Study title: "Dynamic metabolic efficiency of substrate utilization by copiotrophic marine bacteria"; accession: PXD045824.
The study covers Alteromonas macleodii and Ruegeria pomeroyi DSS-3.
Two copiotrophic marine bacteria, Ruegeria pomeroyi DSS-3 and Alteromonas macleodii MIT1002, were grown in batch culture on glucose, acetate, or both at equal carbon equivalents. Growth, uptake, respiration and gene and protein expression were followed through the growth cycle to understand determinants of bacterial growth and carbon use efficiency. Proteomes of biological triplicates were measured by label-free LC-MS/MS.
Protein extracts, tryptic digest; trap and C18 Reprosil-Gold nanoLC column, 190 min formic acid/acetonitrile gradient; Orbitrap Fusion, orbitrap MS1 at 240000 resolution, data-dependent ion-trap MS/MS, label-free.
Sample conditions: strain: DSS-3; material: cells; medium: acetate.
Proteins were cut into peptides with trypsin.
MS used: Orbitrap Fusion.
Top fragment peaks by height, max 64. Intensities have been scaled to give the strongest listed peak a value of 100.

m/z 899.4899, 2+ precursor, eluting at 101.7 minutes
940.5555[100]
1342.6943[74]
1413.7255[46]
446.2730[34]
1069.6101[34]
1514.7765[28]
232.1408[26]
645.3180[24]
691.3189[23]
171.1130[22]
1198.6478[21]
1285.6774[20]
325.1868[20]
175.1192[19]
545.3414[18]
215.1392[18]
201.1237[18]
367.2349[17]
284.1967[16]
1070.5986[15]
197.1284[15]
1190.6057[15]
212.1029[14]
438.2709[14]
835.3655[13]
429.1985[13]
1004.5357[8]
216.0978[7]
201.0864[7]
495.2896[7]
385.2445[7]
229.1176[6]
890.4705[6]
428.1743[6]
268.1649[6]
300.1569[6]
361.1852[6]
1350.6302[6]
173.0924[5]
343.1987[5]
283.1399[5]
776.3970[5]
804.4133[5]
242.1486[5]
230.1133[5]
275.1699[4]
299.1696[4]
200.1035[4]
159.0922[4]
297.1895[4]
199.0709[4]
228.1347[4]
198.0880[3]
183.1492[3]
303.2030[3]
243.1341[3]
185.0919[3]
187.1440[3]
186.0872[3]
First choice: GILTAGSEEPNALVTIGR
Probability correct: 0.99
Competing matches: -
Modified residues: none
Chemical formula: C77H132N22O27
Source protein: Sarcosine oxidase, alpha subunit family (SPO1746, Q5LSM1)
Location: 55-72
Taxon: Ruegeria pomeroyi
Precursor neutral mass: 1796.965 Da
Ion assignments: y(1) 175.1192; y(2) 232.1408; y(4) 446.2730; y(5) 545.3414; y(9) 940.5555; y(10) 1069.6101; y(11) 1198.6478; y(12) 1285.6774; y(13) 1342.6943; y(14) 1413.7255; y(15) 1514.7765; b(2) 171.1130; b(3) 284.1967; b(4) 385.2445; b(4)-H2O 367.2349; b(5)-H2O 438.2709; b(6)-H2O 495.2896; int. TA 173.0924; int. NA 186.0872; int. LT-CO 187.1440; int. LT-H2O 197.1284; int. AGS-H2O 198.0880; int. VT 201.1237; int. PN 212.1029; int. LT 215.1392; int. AGS 216.0978; int. TAG 230.1133; int. PNA 283.1399; int. NAL 299.1696; int. LTAG 343.1987